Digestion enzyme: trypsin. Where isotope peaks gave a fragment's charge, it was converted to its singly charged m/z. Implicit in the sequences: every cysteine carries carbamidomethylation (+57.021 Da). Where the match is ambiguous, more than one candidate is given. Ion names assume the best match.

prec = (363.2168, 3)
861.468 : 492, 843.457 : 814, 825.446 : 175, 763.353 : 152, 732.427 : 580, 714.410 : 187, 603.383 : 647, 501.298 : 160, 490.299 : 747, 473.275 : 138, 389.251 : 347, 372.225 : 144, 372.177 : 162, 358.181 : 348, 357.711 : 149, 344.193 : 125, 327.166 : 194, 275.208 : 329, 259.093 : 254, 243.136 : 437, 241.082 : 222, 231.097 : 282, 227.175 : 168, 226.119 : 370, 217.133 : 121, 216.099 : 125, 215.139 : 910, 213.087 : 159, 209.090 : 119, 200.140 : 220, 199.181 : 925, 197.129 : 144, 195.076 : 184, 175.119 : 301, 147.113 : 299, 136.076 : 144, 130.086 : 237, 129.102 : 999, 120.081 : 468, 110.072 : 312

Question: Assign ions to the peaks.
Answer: y1-H2O+ (129.102); a2+ (199.181); int LT (215.139); y7-H2O+ (843.457); y4+ (490.299); y5+ (603.383); y6+ (732.427); y7+ (861.468); int IE (243.136); y3+ (389.251); y2+ (275.208); y1+ (147.113); int EE-CO (231.097); int EE (259.093); y1-NH3+ (130.086); int EE-H2O (241.082); y6-H2O+ (714.410); b2+ (227.175); int IEE (372.177); y6-H2O++ (357.711); int LT-H2O (197.129); y3-NH3+ (372.225); y4-NH3+ (473.275); int TNK (344.193); int TN (216.099)

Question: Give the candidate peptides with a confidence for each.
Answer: IIEELTNKK
How sure: very strong, 99%
Other candidates: n/a

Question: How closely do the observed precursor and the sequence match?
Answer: m/z (calc) = 363.2168; error = +0.1 ppm.

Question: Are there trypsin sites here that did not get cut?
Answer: Yes: after K8 (1 in all).

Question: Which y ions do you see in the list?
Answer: y1, y2, y3, y4, y5, y6 and y7.